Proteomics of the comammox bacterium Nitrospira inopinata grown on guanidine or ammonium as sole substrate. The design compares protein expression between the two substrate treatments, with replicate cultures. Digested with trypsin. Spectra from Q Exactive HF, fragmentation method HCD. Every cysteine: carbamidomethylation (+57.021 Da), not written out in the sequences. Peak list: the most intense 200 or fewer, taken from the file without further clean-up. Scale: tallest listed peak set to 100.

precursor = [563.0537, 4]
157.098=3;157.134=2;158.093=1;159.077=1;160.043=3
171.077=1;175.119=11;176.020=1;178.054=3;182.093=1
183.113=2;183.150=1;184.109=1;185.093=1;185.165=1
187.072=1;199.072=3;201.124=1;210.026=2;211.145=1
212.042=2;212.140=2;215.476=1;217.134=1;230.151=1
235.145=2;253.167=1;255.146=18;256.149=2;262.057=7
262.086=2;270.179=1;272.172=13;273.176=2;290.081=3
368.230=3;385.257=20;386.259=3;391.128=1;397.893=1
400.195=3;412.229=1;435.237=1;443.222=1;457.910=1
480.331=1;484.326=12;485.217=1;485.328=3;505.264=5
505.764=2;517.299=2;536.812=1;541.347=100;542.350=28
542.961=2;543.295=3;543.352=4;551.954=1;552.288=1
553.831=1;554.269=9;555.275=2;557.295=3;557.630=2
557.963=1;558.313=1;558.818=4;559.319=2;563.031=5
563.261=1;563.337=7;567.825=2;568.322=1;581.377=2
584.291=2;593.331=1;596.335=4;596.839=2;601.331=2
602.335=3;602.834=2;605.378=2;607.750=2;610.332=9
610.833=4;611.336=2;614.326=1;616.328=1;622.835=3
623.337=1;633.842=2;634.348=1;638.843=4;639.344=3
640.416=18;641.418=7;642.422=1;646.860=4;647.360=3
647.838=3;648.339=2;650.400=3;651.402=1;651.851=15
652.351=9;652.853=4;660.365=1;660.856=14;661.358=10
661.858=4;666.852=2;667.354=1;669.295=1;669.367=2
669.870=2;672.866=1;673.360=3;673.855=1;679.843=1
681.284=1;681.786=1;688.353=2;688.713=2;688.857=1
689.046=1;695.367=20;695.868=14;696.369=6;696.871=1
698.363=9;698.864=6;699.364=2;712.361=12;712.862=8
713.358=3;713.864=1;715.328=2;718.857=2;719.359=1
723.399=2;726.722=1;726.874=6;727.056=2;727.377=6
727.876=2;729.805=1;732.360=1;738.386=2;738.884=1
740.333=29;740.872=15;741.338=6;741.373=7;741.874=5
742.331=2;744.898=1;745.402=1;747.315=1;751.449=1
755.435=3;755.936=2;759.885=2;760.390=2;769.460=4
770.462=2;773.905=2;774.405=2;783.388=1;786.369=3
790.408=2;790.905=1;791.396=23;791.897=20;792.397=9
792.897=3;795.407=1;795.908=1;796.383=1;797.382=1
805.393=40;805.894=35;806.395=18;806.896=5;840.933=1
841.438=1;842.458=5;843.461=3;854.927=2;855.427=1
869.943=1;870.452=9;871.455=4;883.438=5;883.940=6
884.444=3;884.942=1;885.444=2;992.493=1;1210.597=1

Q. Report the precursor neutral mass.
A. 2248.186 Da, obtained as 4 × (m/z − 1.00728).

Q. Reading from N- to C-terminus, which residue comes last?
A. Arginine (R)

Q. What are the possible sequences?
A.
  ADGRGPADIRPITCEVGVLPR 99%

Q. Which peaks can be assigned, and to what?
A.
* 157.098 = VG internal
* 158.093 = y1-NH3+
* 159.077 = a2+
* 175.119 = y1+
* 183.150 = PI-CO internal
* 187.072 = b2+
* 211.145 = PI internal
* 255.146 = y2-NH3+
* 256.149 = y2-NH3+ isotope
* 262.086 = TC internal
* 272.172 = y2+
* 273.176 = y2+ isotope
* 290.081 = CE internal
* 368.230 = y3-NH3+
* 385.257 = y3+
* 386.259 = y3+ isotope
* 391.128 = TCE internal
* 400.195 = b4+
* 480.331 = IRPI internal
* 484.326 = y4+
* 485.328 = y4+ isotope
* 505.264 = b10++
* 505.764 = b10++ isotope
* 541.347 = y5+
* 542.350 = y5+ isotope
* 543.352 = y5+ 2nd isotope
* 554.269 = b6+
* 555.275 = b6+ isotope
* 601.331 = b12-H2O++
* 610.332 = b12++
* 610.833 = b12++ isotope
* 611.336 = b12++ 2nd isotope
* 640.416 = y6+
* 641.418 = y6+ isotope
* 642.422 = y6+ 2nd isotope
* 651.851 = b13-H2O++
* 652.351 = b13-H2O++ isotope
* 652.853 = b13-H2O++ 2nd isotope
* 660.856 = b13++
* 661.358 = b13++ isotope
* 661.858 = b13++ 2nd isotope
* 669.367 = y18+++
* 726.722 = y20+++
* 727.056 = y20+++ isotope
* 732.360 = b14-NH3++
* 740.333 = b8+
* 740.872 = b14++
* 741.338 = b8+ isotope
* 741.373 = b14++ isotope
* 741.874 = b14++ 2nd isotope
* 751.449 = y7-H2O+
* 755.435 = y13++
* 755.936 = y13++ isotope
* 769.460 = y7+
* 770.462 = y7+ isotope
* 796.383 = b15-H2O++
* 805.393 = b15++
* 805.894 = b15++ isotope
* 806.395 = b15++ 2nd isotope
* 806.896 = b15++ 3rd isotope
* 854.927 = b16++
* 855.427 = b16++ isotope
* 883.438 = b17++
* 883.940 = b17++ isotope
* 884.444 = b17++ 2nd isotope
* 884.942 = b17++ 3rd isotope
* 992.493 = b10-NH3+

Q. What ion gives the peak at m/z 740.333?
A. The annotation at m/z 740.333 is b8+, which stands for the first 8 residues (ADGRGPAD), charge 1+.

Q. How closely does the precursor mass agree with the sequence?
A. The theoretical value, m/z 563.0509, yields a relative error of +4.9 ppm.

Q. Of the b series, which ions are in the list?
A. b2, b4, b6, b8, b10, b12, b13, b14, b15, b16 and b17.

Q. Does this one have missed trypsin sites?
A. Missed after R4; count 1.